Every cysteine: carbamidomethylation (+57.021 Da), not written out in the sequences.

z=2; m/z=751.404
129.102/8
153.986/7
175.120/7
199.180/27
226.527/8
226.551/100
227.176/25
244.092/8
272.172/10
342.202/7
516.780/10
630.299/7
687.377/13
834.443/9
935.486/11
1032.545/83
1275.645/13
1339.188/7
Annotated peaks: 175.12: y1+ +R, 272.17: y2+ +P, 687.38: y6+, 834.44: y7+ +F, 935.49: y8+ +T, 1032.55: y9+ +P, 516.78: y9++, 1275.65: y11+ +DQ, 227.18: b2+ +IL, 342.20: b3+ +D, 199.18: a2+, 244.09: int DQ
Top hit: ILDQPTFSSIQPR
Confidence: confident, 99%
Modified residues: none; Chemical formula: C67H108N18O21; Theoretical neutral mass: 1500.7936 Da; Explained intensity: 62%; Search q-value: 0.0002; Precursor neutral mass: 1500.793 Da; Order taken from the database: S8-Q11

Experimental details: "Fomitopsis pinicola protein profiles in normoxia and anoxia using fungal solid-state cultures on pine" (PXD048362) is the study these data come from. This one is from Fomitopsis pinicola. Proteins were subjected to digestion with trypsin. Note that the instrument was Orbitrap Exploris 480.